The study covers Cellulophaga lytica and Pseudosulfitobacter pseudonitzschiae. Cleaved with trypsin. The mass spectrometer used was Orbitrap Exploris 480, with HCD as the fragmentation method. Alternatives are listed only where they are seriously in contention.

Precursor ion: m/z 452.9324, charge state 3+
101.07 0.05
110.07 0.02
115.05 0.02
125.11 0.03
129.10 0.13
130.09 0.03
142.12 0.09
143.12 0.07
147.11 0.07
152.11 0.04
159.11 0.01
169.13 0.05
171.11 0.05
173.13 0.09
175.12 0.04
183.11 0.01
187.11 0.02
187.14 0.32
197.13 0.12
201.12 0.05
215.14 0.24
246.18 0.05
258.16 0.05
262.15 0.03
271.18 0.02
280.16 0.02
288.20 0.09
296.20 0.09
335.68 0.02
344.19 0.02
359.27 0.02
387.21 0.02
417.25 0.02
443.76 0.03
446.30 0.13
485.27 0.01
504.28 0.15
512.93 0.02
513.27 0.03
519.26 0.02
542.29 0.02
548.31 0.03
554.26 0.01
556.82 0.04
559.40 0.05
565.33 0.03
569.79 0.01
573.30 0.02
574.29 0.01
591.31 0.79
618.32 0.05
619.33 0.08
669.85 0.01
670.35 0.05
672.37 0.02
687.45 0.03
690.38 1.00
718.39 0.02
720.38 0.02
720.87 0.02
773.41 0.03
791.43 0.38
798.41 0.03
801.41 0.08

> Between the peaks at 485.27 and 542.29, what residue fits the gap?
Between the peaks lies a gap of 57.02, matching glycine (G), for which the residue mass is 57.02.

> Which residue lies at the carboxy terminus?
Lysine, i.e. K.

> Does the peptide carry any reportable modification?
No, there is none to report.

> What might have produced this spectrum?
#1 GGLKEGQQISLVK (99%)

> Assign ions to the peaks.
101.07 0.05 [Imm-Q]
110.07 0.02 [unassigned]
115.05 0.02 [b_2]
125.11 0.03 [unassigned]
129.10 0.13 [y_1-H2O]
130.09 0.03 [y_1-NH3]
142.12 0.09 [unassigned]
143.12 0.07 [unassigned]
147.11 0.07 [y_1]
152.11 0.04 [unassigned]
159.11 0.01 [unassigned]
169.13 0.05 [unassigned]
171.11 0.05 [unassigned]
173.13 0.09 [unassigned]
175.12 0.04 [unassigned]
183.11 0.01 [unassigned]
187.11 0.02 [unassigned]
187.14 0.32 [unassigned]
197.13 0.12 [unassigned]
201.12 0.05 [unassigned]
215.14 0.24 [y_4-NH3²⁺]
246.18 0.05 [y_2]
258.16 0.05 [unassigned]
262.15 0.03 [unassigned]
271.18 0.02 [unassigned]
280.16 0.02 [unassigned]
288.20 0.09 [unassigned]
296.20 0.09 [unassigned]
335.68 0.02 [b_7²⁺]
344.19 0.02 [unassigned]
359.27 0.02 [y_3]
387.21 0.02 [unassigned]
417.25 0.02 [unassigned]
443.76 0.03 [unassigned]
446.30 0.13 [y_4]
485.27 0.01 [b_5]
504.28 0.15 [unassigned]
512.93 0.02 [unassigned]
513.27 0.03 [unassigned]
519.26 0.02 [unassigned]
542.29 0.02 [b_6]
548.31 0.03 [unassigned]
554.26 0.01 [unassigned]
556.82 0.04 [y_10-NH3²⁺]
559.40 0.05 [unassigned]
565.33 0.03 [y_10²⁺]
569.79 0.01 [unassigned]
573.30 0.02 [unassigned]
574.29 0.01 [unassigned]
591.31 0.79 [unassigned]
618.32 0.05 [unassigned]
619.33 0.08 [unassigned]
669.85 0.01 [unassigned]
670.35 0.05 [b_7]
672.37 0.02 [unassigned]
687.45 0.03 [unassigned]
690.38 1.00 [unassigned]
718.39 0.02 [unassigned]
720.38 0.02 [unassigned]
720.87 0.02 [unassigned]
773.41 0.03 [unassigned]
791.43 0.38 [unassigned]
798.41 0.03 [b_8]
801.41 0.08 [unassigned]
Looks chimeric with: LTVSSELR (2+, m/z 452.76): 175.12 y_1, 288.20 y_2, 417.25 y_3, 504.28 y_4, 591.31 y_5, 690.38 y_6, 791.43 y_7